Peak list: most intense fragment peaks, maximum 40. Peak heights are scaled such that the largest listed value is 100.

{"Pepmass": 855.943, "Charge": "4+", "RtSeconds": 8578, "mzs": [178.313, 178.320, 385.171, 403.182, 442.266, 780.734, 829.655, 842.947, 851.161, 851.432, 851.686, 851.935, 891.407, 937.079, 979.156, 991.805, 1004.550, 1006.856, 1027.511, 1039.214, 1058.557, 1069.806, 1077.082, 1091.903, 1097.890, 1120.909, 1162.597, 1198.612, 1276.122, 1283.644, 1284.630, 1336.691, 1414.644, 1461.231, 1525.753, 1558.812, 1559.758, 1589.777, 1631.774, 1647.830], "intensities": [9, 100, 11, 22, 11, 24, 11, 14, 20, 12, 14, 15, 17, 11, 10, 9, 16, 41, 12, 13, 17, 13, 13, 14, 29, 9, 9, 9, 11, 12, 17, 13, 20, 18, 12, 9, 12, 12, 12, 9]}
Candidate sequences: {"DSSIPFSYIADGSGKPVGYSHDIQLAVVEQLK": "probable, 90%"}
Modified residues: none
Chemical formula: C154H238N38O50
Calculated mass: 3419.7249 Da
Share of listed intensity explained: 44%
Cleavages seen: 10 of 31
Stretches of unproven order: D1-S3, F6-I9, D11-G14, K15-Q24, L25-E29
Fragment ions: 1006.856 [y28(3+)] | 1097.890 [c31(3+)] | 780.734 [y22(3+)] | 403.182 [b4] | 1414.644 [c14] | 1461.231 [y27(2+)] | 1004.550 [z18(2+)] | 851.935 [parent-NH3(4+)+i] | 851.686 [parent-NH3(4+)] | 1039.214 [z29(3+)] | 851.432 [parent-H2O(4+)] | 1027.511 [c9] | 1589.777 [c30(2+)] | 1525.753 [c29(2+)] | 385.171 [b4-H2O] | 442.266 [z8(2+)] | 1162.597 [z22(2+)]

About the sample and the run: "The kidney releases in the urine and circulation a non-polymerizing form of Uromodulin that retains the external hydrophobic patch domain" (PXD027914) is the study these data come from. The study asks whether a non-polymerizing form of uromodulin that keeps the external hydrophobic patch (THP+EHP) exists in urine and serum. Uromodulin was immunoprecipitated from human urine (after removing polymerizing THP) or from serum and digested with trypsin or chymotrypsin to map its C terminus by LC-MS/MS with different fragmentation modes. Sample conditions: organism: Homo sapiens; method: Orbitrap Fusion Lumos, trypsin digest, EThcD. Proteins were proteolysed with trypsin. For these spectra the fragmentation method was EThcD.